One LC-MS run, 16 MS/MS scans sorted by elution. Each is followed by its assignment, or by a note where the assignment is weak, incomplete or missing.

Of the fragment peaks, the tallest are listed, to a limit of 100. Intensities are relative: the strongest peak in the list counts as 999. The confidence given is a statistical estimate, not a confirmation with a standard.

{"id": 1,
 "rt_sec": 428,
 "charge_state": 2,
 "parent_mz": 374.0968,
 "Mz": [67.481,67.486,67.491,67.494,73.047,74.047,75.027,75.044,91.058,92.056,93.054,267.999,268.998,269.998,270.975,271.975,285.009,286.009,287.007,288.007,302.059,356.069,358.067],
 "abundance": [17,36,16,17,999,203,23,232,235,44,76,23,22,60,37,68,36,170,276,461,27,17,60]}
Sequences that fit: no confident match

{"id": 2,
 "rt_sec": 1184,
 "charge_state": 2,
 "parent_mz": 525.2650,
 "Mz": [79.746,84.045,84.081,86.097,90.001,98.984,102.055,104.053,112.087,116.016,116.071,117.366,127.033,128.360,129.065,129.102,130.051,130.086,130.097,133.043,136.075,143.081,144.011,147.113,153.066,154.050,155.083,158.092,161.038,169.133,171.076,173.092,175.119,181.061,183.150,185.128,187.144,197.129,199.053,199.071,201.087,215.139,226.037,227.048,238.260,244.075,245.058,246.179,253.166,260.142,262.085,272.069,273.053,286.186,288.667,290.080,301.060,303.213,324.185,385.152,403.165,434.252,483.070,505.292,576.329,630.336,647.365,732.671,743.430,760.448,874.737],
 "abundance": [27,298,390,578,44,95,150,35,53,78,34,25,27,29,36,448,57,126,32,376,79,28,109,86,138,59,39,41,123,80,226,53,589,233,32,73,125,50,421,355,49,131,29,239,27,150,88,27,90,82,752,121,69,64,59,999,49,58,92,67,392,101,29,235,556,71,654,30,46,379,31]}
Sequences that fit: no confident match

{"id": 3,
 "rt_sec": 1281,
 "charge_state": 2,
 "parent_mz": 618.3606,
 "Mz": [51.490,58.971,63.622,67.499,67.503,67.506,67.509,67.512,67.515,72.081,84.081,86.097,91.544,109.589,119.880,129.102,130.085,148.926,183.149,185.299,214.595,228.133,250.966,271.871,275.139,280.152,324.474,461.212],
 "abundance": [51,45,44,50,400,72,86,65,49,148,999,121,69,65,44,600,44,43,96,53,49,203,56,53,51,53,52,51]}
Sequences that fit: no reliable match

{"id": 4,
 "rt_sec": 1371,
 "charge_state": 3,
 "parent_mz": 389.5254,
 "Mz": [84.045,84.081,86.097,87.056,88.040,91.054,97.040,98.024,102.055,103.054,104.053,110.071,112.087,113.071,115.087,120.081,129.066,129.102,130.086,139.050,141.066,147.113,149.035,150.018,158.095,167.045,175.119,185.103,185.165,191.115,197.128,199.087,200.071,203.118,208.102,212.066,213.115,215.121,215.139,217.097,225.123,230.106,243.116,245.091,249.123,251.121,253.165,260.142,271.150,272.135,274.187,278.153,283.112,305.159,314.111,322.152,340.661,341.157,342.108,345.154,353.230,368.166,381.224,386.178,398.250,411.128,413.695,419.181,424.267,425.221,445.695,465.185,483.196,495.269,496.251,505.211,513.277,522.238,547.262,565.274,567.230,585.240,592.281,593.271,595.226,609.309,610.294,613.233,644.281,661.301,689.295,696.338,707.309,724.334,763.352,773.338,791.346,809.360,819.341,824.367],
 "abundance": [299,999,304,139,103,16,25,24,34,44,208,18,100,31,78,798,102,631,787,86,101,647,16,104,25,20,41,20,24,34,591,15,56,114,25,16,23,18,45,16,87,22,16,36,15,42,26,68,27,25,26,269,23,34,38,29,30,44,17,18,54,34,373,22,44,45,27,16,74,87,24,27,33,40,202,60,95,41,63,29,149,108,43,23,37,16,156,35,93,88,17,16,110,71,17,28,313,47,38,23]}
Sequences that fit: unassigned

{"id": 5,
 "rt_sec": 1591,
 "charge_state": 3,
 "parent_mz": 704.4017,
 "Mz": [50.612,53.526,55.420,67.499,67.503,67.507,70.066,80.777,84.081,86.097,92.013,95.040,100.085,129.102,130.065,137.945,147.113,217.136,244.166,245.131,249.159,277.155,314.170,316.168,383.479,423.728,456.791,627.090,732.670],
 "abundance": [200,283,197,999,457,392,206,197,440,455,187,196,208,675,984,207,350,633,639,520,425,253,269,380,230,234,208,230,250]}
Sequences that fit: none found

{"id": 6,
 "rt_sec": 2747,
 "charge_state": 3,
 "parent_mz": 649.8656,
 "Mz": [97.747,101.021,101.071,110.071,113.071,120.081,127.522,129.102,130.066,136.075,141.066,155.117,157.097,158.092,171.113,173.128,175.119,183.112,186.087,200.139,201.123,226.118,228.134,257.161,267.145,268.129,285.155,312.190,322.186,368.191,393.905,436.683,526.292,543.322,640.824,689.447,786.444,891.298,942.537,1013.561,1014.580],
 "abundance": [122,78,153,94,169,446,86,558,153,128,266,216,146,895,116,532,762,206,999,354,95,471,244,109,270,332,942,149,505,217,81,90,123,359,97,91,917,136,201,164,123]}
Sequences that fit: not identified

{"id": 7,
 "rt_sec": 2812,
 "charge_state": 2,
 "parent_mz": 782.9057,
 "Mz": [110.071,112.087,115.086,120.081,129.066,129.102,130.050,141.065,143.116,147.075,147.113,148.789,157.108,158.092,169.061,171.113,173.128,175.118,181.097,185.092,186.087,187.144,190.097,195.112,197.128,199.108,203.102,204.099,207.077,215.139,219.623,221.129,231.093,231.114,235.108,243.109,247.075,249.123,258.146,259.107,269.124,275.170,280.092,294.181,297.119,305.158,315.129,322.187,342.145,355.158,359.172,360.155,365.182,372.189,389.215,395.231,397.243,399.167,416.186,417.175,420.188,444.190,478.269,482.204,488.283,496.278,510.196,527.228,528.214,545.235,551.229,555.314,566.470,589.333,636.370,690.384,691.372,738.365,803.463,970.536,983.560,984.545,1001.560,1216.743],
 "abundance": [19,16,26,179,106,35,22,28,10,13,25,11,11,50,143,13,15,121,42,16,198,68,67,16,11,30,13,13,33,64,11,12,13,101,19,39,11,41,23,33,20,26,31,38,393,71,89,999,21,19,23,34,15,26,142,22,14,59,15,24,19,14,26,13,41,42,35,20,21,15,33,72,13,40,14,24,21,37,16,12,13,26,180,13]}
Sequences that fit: unidentified

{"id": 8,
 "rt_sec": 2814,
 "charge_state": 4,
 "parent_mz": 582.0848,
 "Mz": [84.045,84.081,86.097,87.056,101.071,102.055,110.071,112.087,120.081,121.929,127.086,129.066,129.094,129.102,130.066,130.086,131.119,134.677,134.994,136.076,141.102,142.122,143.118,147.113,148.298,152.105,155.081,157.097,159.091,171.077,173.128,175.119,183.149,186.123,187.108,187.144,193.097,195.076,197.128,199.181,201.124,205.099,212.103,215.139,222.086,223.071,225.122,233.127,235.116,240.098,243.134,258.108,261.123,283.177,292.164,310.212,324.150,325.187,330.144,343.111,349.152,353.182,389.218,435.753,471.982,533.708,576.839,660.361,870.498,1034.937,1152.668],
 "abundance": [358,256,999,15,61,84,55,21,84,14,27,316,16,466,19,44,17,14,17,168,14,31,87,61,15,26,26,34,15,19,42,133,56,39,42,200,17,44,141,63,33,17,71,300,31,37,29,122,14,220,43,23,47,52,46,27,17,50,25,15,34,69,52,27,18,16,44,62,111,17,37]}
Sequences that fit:
1) EQLLTLSPYKPGKPIEEVKR (0.75)
Peak assignments: [(175.119, "y1"), (660.361, "y5"), (870.498, "y7"), (435.753, "y7²⁺"), (1152.668, "y10"), (576.839, "y10²⁺"), (258.108, "b2"), (240.098, "b2-H2O"), (353.182, "b3-H2O"), (102.055, "a1"), (283.177, "KPG internal"), (389.218, "PYK internal"), (84.045, "imm. E-H2O"), (84.081, "imm. K-NH3"), (86.097, "imm. L/I"), (101.071, "imm. Q"), (112.087, "imm. R-NH3"), (136.076, "imm. Y")]

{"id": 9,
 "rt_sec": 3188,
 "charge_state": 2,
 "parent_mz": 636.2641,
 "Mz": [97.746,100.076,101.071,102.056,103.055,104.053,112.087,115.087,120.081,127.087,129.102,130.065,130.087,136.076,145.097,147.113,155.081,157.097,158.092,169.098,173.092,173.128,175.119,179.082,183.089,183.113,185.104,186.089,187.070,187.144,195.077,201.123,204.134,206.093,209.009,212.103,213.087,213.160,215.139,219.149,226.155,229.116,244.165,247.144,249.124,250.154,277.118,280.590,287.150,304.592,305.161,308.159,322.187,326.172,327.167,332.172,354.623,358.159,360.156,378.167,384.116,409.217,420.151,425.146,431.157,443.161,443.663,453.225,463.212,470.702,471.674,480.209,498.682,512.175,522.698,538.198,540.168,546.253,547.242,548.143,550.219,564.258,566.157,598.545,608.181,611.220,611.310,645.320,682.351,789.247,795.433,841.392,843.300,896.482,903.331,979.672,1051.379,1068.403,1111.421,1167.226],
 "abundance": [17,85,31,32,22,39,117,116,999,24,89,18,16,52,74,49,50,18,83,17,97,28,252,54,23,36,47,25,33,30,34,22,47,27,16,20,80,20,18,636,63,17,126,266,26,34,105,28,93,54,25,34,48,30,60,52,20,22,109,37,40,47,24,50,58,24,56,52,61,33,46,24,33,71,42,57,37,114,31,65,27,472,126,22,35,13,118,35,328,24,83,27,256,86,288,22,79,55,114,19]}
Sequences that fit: no confident match

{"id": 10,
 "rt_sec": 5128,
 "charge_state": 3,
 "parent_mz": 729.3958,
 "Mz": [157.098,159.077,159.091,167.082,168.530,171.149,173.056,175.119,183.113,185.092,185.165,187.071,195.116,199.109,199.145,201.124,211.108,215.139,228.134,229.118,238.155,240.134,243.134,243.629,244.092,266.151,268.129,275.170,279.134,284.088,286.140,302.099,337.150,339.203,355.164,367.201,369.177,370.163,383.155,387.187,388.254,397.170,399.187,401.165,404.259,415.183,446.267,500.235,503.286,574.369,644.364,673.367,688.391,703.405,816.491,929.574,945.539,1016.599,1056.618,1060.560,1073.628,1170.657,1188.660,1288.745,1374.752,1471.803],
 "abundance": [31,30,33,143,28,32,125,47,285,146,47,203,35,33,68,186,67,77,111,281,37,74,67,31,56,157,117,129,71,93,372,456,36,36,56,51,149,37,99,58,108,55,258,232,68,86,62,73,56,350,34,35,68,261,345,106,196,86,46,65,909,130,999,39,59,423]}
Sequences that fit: no confident match

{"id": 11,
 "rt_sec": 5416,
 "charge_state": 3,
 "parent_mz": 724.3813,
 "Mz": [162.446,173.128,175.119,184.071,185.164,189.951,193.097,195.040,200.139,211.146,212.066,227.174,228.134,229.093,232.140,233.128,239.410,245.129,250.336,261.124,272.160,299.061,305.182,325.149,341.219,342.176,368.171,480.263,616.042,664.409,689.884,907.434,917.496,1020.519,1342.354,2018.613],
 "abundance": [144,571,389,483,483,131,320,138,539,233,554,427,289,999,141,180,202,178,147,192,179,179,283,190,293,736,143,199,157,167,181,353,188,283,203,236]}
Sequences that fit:
1) NNLLNILNNQLEEESKSAK (0.90)
Molecular formula: C91H155N27O34
Backbone bonds with an ion: 5 of 18
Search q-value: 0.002
Stretches of unproven order: L4-Q10, E12-K16, S17-K19
Peak assignments: [(305.182, "y3"), (907.434, "y8"), (1020.519, "y9"), (229.093, "b2"), (342.176, "b3"), (200.139, "y2-H2O"), (212.066, "b2-NH3"), (325.149, "b3-NH3"), (341.219, "NLL internal")]

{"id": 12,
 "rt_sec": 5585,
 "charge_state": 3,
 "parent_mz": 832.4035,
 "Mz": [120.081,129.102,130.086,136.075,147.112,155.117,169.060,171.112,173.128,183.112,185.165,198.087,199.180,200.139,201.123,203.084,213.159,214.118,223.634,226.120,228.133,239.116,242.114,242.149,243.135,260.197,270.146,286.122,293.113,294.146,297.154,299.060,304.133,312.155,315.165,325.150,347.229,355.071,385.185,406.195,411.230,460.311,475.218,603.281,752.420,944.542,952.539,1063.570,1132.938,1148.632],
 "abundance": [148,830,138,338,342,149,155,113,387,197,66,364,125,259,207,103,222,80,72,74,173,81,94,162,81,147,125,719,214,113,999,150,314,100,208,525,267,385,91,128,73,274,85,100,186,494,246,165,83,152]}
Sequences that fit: unknown

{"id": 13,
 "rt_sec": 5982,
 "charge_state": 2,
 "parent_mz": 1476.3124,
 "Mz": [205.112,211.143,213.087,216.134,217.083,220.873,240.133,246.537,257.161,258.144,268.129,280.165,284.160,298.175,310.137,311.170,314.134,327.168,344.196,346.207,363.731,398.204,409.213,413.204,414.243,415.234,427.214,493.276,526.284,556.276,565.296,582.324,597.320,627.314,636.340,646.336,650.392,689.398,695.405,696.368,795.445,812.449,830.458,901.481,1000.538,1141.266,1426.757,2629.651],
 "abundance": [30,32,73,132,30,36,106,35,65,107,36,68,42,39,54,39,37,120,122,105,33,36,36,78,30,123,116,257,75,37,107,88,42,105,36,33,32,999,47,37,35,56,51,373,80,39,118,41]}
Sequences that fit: no confident match

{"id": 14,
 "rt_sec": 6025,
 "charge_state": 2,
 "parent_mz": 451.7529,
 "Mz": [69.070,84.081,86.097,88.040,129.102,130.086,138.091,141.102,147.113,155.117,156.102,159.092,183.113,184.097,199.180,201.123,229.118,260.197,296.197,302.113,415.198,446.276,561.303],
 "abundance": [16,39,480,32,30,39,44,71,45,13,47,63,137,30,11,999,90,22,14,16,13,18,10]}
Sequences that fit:
1) DLIDWLK (0.85)
Molecular formula: C43H67N9O12
Backbone bonds with an ion: 5 of 6
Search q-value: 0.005
Stretches of unproven order: D1-L2
Peak assignments: [(147.113, "y1"), (260.197, "y2"), (446.276, "y3"), (561.303, "y4"), (229.118, "b2"), (129.102, "y1-H2O"), (130.086, "y1-NH3"), (88.040, "a1"), (201.123, "a2"), (302.113, "DW internal"), (415.198, "IDW internal"), (84.081, "imm. K-NH3"), (86.097, "imm. L/I"), (159.092, "imm. W")]

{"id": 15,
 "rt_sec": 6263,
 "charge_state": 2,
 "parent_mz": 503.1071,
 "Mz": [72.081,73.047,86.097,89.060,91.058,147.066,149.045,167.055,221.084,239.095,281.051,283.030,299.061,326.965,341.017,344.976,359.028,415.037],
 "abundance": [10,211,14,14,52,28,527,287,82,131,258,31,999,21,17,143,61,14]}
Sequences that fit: no confident match

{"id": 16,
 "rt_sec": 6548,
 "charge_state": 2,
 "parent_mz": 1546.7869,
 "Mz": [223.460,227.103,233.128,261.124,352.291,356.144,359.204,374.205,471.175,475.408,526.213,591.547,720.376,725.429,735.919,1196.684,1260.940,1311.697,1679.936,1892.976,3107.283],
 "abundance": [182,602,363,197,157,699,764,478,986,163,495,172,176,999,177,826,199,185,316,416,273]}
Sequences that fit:
1) ILPEEDMPYLPDGTPIDIMLNPLGVPSR (0.60)
Peak assignments: [(359.204, "y3"), (725.429, "y7"), (1196.684, "y11"), (1311.697, "y12"), (1679.936, "y16"), (356.144, "PEE internal"), (374.205, "PYL internal"), (471.175, "PEED internal")]

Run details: The sample was prepared from Priestia megaterium NBRC 15308 = ATCC 14581. Sample details: strain: NBRC 15308 (ATCC 14581). Digestion: trypsin. Instrument | Q Exactive.